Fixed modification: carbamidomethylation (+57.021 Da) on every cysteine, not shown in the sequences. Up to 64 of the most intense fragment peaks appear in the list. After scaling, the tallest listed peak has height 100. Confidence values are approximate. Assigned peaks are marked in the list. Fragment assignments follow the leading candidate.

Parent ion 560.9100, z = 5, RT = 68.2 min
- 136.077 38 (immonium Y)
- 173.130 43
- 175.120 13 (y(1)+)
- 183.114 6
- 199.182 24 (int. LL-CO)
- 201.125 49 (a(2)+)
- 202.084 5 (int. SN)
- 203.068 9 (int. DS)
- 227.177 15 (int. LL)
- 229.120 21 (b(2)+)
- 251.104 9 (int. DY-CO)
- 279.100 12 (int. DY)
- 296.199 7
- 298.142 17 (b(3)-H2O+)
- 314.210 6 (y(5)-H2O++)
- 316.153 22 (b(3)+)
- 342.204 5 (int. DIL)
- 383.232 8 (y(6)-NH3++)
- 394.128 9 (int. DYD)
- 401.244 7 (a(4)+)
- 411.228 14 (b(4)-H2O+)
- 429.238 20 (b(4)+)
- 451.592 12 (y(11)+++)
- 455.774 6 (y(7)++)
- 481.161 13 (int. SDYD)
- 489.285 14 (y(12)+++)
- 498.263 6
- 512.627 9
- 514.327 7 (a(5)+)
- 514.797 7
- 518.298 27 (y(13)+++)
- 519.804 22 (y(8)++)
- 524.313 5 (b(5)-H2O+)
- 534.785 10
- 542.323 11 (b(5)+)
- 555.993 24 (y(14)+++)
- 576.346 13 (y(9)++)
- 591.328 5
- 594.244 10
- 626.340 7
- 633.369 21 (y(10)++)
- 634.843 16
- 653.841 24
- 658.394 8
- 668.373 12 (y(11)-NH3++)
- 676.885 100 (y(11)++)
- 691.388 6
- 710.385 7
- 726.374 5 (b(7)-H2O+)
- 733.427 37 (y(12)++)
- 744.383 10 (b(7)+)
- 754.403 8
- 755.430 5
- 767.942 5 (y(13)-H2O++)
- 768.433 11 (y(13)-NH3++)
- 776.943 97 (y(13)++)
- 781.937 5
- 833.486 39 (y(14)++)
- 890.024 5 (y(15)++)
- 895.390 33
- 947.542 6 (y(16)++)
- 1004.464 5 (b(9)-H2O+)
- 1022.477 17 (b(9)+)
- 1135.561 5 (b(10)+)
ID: LDSLLSDYDILSLSNIQQHSVRKR (prob. 99%)
Modifications: none | Molecular formula: C121H202N36O40 | Calculated monoisotopic mass: 2799.4879 Da | Protein match: Disintegrin and metalloproteinase domain-containing protein 17 (ADAM17, P78536) | Protein's organism: Homo sapiens | Precursor neutral mass: 2799.514 Da | Order not fixed by the main ion series: L1-D2, S6-D7, Q18-K23

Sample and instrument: The sample originates from Homo sapiens. Digestion was done with trypsin. For these spectra the fragmentation method was HCD.